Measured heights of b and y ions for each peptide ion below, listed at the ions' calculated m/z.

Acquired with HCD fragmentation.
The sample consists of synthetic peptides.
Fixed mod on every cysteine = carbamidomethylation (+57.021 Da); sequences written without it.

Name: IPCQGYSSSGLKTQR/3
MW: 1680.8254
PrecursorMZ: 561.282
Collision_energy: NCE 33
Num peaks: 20
175.1190 23 y1+
211.1441 15 b2+
266.6637 7 y4++
351.7165 7 y6++
371.1747 9 b3+
395.2325 14 y7++
404.2252 35 y3+
438.7485 12 y8++
482.2645 23 y9++
532.3202 37 y4+
563.7962 9 y10++
592.3069 56 y11++
656.3362 62 y12++
702.4257 15 y6+
736.3516 100 y13++
784.8779 67 y14++
789.4577 15 y7+
876.4897 11 y8+
963.5218 29 y9+
1183.6066 17 y11+

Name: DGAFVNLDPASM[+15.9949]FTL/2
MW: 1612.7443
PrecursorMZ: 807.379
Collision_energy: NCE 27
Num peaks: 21
132.1019 15 y1+
173.0557 15 b2+
233.1496 71 y2+
244.0928 100 b3+
380.2180 15 y3+
391.1612 88 b4+
490.2296 53 b5+
527.2534 11 y4+
604.2725 16 b6+
614.2854 11 y5+
717.3566 44 b7+
782.3753 92 y7+
832.3835 25 b8+
897.4022 23 y8+
1000.4734 16 b10+
1010.4863 5 y9+
1087.5055 6 b11+
1124.5293 11 y10+
1223.5977 4 y11+
1234.5409 16 b12+
1381.6093 7 b13+

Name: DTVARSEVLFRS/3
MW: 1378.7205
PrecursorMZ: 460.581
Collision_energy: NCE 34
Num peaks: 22
106.0499 2 y1+
205.1133 1 y3++
217.0819 14 b2+
261.6554 2 y4++
262.1510 3 y2+
272.1479 1 b5++
316.1503 1 b3+
387.1874 1 b4+
409.2194 16 y3+
497.2774 6 y8++
522.3035 20 y4+
532.7960 76 y9++
543.2885 7 b5+
582.3302 100 y10++
621.3719 8 y5+
630.3206 1 b6+
632.8541 4 y11++
637.8462 3 b11++
750.4145 2 y6+
759.3632 7 b7+
837.4465 5 y7+
858.4316 2 b8+

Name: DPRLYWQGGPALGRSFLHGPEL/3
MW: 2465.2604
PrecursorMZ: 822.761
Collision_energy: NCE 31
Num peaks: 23
132.1019 1 y1+
261.1445 1 y2+
358.1973 6 y3+
415.2187 6 y4+
528.2853 1 y9++
552.2776 3 y5+
613.3380 1 y11++
621.3067 1 b11++
665.3617 4 y6+
697.3830 1 y13++
725.8937 1 y14++
754.4044 1 y15++
784.4100 100 b14++
899.4622 1 y8+
911.4734 1 y17++
958.0023 1 b17++
959.4734 1 b7+
993.0051 1 y18++
1026.5317 2 b18++
1049.5471 1 y19++
1055.0425 1 b19++
1055.5632 1 y9+
1112.5847 1 y10+

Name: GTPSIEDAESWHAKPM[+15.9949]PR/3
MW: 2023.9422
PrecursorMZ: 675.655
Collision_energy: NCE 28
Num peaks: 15
159.0764 14 b2+
175.1190 15 y1+
426.7291 7 y7++
516.2599 22 y4+
563.2847 18 y9++
627.8060 10 y10++
644.3549 14 y5+
663.3246 28 y11++
715.3920 12 y6+
720.8381 37 y12++
785.3594 100 y13++
841.9014 64 y14++
852.4509 5 y7+
885.4174 81 y15++
933.9438 69 y16++

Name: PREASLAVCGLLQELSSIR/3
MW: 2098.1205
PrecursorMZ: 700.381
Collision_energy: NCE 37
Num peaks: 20
175.1190 29 y1+
288.2030 8 y2+
363.2007 13 b7++
375.2350 18 y3+
412.7349 8 b8++
462.2671 39 y4+
521.2609 11 b10++
541.2729 13 b5+
575.3511 42 y5+
654.3569 26 b6+
704.3937 51 y6+
725.3940 77 b7+
824.4625 41 b8+
832.4523 100 y7+
945.5364 61 y8+
1041.5146 49 b10+
1058.6205 9 y9+
1115.6418 26 y10+
1154.5986 21 b11+
1275.6726 29 y11+

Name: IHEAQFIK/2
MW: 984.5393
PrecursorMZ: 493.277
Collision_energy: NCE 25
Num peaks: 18
147.1128 8 y1+
226.1186 1 b4++
251.1503 31 b2+
260.1969 2 y2+
290.1479 1 b5++
363.6821 1 b6++
380.1928 6 b3+
407.2653 2 y3+
420.2242 1 b7++
436.7349 100 y7++
451.2299 1 b4+
535.3239 1 y4+
579.2885 3 b5+
606.3610 9 y5+
726.3569 10 b6+
735.4036 46 y6+
839.4410 4 b7+
872.4625 3 y7+